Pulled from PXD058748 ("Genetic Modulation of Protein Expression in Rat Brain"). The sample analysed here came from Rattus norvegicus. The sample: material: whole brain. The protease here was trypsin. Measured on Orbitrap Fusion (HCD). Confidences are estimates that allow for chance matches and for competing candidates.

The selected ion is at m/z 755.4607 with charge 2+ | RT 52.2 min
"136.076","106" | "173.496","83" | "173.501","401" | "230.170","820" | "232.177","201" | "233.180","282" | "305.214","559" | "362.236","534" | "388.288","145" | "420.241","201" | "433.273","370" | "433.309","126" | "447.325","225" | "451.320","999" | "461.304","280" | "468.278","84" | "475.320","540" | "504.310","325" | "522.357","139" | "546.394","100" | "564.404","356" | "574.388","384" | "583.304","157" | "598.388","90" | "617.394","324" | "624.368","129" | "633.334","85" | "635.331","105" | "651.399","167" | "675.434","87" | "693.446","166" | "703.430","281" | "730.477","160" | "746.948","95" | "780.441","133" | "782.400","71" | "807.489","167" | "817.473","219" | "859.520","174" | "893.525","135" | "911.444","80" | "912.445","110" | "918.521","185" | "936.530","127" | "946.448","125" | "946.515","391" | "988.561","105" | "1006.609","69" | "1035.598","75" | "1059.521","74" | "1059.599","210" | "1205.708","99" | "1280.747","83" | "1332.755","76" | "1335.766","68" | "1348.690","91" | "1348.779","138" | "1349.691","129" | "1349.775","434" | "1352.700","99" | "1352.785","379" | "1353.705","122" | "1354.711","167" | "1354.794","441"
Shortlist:
- [TMTpro]-GLVENELK[TMTpro] (99%)
Elemental formula: C55[13C]14H118N12[15N]4O20; Calculated monoisotopic mass: 1508.9059 Da; Mass error: +0.6 ppm; Explained intensity: 42%; Cleavages seen: 7 of 7; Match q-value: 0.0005; From protein: LIM and cysteine-rich domains protein 1 (Lmcd1, Q6AYF2); Species: Rattus norvegicus
Matched peaks:
305.214 cleaved tag
362.236 b1
433.309 y1-18
447.325 a2
451.320 y1
475.320 b2
546.394 a3
564.404 y2
574.388 b3
675.434 y3-18
693.446 y3
703.430 b4
746.948 parent-17^2
807.489 y4
817.473 b5
918.521 y5-18
936.530 y5
946.515 b6
1035.598 y6
1059.599 b7